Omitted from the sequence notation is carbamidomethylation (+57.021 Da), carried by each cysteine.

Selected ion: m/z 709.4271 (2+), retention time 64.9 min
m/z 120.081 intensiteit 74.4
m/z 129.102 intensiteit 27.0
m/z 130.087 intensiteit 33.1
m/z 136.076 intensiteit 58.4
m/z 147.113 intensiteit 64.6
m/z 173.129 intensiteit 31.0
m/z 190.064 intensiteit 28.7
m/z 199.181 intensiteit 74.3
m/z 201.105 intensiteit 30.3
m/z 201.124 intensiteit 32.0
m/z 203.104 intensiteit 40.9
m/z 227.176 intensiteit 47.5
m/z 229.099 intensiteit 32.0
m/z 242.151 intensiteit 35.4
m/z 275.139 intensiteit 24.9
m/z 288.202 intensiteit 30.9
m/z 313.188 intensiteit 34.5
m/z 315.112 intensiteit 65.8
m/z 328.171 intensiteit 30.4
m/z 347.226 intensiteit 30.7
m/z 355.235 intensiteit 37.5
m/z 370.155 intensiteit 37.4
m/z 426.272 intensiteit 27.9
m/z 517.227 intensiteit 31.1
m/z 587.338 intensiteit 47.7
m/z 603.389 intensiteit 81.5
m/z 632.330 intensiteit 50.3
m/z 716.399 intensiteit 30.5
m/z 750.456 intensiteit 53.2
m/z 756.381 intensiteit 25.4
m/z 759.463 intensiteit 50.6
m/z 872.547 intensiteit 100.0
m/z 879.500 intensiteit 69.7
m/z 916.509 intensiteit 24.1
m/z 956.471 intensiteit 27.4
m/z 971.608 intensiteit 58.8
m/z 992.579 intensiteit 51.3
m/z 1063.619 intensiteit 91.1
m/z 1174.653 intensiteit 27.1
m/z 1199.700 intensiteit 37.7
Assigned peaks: F immonium 120.081 | y1-H2O+ 129.102 | y1-NH3+ 130.087 | y1+ 147.113 | a2+ 199.181 | b2+ 227.176 | internal LQ 242.151 | internal LQA 313.188 | b3+ 355.235 | b4+ 426.272 | y10-H2O++ 587.338 | y5+ 603.389 | y6+ 750.456 | y7+ 879.500 | y8+ 992.579 | y9+ 1063.619 | y10-NH3+ 1174.653
Proposed peptide: ILQAIEFPFLVK
P(correct): 0.99
Modified residues: none | Formula: C71H112N14O16 | Precursor mass error: +1.1 ppm | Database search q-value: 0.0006 | Order not fixed by the main ion series: P8-V11

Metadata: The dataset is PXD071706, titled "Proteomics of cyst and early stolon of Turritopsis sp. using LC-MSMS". Conditions of this sample: organism: Turritopsis sp; material: cyst; treatment: mechanical injury. Cleaved with trypsin. Spectra were acquired by HCD fragmentation; the instrument was LTQ Orbitrap.